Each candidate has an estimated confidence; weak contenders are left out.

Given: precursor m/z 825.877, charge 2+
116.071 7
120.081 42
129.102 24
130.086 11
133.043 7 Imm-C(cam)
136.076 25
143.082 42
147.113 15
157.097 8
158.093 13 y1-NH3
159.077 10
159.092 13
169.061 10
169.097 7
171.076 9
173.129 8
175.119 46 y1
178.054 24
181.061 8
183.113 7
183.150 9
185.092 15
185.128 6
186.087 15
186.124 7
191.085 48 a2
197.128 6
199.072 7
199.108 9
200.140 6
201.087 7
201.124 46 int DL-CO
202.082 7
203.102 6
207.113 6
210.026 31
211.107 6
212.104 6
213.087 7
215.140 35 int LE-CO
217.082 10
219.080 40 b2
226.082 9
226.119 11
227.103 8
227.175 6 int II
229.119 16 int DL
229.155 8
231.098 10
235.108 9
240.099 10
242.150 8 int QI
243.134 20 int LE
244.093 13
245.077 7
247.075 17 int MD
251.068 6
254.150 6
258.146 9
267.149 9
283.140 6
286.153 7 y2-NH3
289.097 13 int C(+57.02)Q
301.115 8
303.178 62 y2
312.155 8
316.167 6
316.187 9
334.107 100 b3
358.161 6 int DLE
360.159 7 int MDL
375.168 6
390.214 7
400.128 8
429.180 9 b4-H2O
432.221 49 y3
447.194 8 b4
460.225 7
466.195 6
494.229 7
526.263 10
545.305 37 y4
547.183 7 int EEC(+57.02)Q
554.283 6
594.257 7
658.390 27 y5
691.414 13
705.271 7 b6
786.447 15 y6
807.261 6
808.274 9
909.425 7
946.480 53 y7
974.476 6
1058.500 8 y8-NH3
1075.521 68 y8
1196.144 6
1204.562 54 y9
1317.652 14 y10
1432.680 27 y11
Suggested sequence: SMDLEEC(+57.02)QIIEQR
P(correct): 0.99
Also possible: none found
Modifications: carbamidomethylation on C7; Calculated mass: 1649.7389 Da; Matched intensity: 56%; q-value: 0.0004; Neutral mass: 1649.739 Da

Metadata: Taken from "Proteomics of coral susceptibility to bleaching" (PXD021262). Sample details: organism: Montipora capitata; material: coral tissue and skeletal matrix. Enzyme: trypsin. Spectra were recorded on Q Exactive using HCD fragmentation.